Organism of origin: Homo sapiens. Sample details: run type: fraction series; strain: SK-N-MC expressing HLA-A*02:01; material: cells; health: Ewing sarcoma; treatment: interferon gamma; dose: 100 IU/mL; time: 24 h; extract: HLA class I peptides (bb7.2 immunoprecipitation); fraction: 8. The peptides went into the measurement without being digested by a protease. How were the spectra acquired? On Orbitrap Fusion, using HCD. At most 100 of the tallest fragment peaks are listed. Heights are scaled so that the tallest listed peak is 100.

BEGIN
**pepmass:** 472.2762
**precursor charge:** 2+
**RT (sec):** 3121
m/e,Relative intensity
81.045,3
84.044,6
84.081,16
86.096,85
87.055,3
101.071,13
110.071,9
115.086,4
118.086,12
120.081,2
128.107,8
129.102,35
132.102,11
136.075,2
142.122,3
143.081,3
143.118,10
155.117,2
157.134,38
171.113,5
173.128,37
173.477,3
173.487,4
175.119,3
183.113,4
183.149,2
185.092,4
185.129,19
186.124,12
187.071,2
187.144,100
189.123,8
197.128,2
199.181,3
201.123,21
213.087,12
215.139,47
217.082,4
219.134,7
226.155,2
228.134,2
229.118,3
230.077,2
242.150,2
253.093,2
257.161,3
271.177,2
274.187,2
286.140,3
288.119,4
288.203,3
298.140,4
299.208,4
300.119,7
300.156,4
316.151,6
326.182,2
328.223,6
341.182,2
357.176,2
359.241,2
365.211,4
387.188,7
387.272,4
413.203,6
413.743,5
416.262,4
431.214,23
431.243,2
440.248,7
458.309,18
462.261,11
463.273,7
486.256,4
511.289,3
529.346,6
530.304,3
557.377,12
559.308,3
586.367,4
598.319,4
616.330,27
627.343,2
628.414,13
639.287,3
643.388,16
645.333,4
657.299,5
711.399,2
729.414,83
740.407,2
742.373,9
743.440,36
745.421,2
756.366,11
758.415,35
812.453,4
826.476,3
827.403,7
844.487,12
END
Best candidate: TLLGKPDSI, probability 99%
Calculated mass: 942.5386 Da
Intensity explained: 50%
Backbone bonds with an ion: 6 of 8
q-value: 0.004
Protein: Leucine--tRNA ligase, cytoplasmic (LARS1, Q9P2J5)
Protein positions: 872-880
Taxon: Homo sapiens
Measured neutral mass: 942.538 Da
What each peak is:
  132.102 y1
  219.134 y2
  431.214 y4
  559.308 y5
  616.330 y6
  729.414 y7
  365.211 y7^2+
  215.139 b2
  328.223 b3
  812.453 b8
  201.123 y2-H2O
  316.151 y3-H2O
  413.203 y4-H2O
  598.319 y6-H2O
  300.156 y6-NH3^2+
  711.399 y7-H2O
  197.128 b2-H2O
  187.144 a2
  463.273 precursor-H2O^2+
  143.118 internal-LG-CO
  171.113 internal-LG
  185.092 internal-PD-CO
  186.124 internal-GK
  213.087 internal-PD
  226.155 internal-KP
  299.208 internal-LGK
  300.119 internal-PDS
  341.182 internal-KPD
  84.081 imm(K-NH3)
  86.096 imm(L/I)
Looks chimeric with: ALDGGLQRL [z=2] - b2 185.129, y2 288.203, b4 357.176, y3 416.262, y4 529.346, y5 586.367, y6 643.388, y7 758.415